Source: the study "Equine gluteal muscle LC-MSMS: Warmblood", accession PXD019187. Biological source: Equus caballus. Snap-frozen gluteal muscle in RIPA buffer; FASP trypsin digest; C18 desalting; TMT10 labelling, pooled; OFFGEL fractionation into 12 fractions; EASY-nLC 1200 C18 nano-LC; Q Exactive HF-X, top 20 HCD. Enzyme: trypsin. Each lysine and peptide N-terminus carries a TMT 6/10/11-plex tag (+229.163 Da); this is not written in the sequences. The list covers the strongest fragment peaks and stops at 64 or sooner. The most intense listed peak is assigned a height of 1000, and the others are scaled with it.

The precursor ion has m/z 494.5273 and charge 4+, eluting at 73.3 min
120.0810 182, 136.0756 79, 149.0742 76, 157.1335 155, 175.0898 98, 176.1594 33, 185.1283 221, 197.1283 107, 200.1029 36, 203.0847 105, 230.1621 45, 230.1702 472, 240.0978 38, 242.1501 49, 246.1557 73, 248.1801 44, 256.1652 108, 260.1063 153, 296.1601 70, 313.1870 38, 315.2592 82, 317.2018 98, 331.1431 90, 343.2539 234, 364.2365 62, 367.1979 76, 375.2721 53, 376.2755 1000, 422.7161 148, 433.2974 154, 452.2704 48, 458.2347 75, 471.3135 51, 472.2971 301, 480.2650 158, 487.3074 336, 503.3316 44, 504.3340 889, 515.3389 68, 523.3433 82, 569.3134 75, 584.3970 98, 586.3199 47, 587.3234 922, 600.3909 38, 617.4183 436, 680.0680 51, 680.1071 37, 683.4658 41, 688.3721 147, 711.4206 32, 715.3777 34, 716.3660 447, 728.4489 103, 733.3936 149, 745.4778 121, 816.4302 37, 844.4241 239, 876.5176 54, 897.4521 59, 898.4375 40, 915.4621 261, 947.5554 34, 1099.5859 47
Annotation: 376.28 = y1 +K | 504.33 = y2 +Q | 617.42 = y3 +L | 745.48 = y4 +Q | 876.52 = y5 +M | 947.56 = y6 +A | 343.25 = b1 +I | 472.30 = b2 +E | 587.32 = b3 +D | 716.37 = b4 +E | 844.42 = b5 +Q | 915.46 = b6 +A | 1099.59 = b8 +LA | 487.31 = y2-NH3 | 600.39 = y3-NH3 | 728.45 = y4-NH3 | 569.31 = b3-H2O | 897.45 = b6-H2O | 898.44 = b6-NH3 | 315.26 = a1 | 688.37 = a4 | 816.43 = a5 | 157.13 = AL-CO internal | 175.09 = AM-CO internal | 185.13 = AL internal | 200.10 = QA internal | 203.08 = AM internal | 242.15 = QL internal | 256.17 = ALA internal | 260.11 = MQ internal | 313.19 = QAL internal | 331.14 = AMQ internal | 230.17 = cleaved tag
Peptide call: IEDEQALAMQLQK, 99%
PTMs: only the fixed ones; Molecular formula: C80[13C]8H149N19[15N]2O27S; Monoisotopic mass: 1974.0862 Da; Bonds covered: 12 of 12; Protein: Myosin-1 (MYH1, Q8MJV0); Location: 1097-1109; Stretches of unproven order: none